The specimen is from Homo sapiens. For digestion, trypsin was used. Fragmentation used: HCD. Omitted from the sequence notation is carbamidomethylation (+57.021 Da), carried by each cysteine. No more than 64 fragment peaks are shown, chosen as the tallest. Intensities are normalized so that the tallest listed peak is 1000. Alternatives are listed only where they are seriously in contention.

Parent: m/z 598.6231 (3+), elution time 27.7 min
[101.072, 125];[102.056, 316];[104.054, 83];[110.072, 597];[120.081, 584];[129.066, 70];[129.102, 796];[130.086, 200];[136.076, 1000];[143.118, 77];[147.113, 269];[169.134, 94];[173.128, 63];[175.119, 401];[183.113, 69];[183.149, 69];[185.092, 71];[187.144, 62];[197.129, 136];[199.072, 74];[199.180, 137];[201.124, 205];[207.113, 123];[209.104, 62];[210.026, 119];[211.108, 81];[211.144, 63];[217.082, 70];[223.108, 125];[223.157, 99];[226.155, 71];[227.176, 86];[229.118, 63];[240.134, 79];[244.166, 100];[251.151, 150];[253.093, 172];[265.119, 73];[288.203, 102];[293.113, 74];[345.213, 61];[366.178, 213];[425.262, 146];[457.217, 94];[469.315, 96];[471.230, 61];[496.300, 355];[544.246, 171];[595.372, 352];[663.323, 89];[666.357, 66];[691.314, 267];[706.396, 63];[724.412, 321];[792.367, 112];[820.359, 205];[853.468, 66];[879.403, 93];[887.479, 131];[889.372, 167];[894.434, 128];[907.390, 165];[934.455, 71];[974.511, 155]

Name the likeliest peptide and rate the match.
NRGESFESYEVAHLR, probability 99%

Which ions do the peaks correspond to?
imm(E)	102.06
imm(H)	110.07
imm(F)	120.08
imm(Y)	136.08
y1+	175.12
int ES-H2O	199.07
int EV-CO	201.12
int AH	209.10
int EV-H2O	211.11
int ES	217.08
int HL-CO	223.16
int EV	229.12
int HL	251.15
int YE-CO	265.12
y2+	288.20
int YE	293.11
y3+	425.26
b4+	457.22
y4+	496.30
b5+	544.25
y5+	595.37
a6+	663.32
b6+	691.31
y6-H2O+	706.40
y6+	724.41
a7+	792.37
b7+	820.36
a8+	879.40
y7+	887.48
b8-H2O+	889.37
b8+	907.39
y8+	974.51

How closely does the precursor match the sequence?
Since the calculated m/z is 598.6237, the error works out to -1.0 ppm.

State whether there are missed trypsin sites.
Yes, 1: after R2.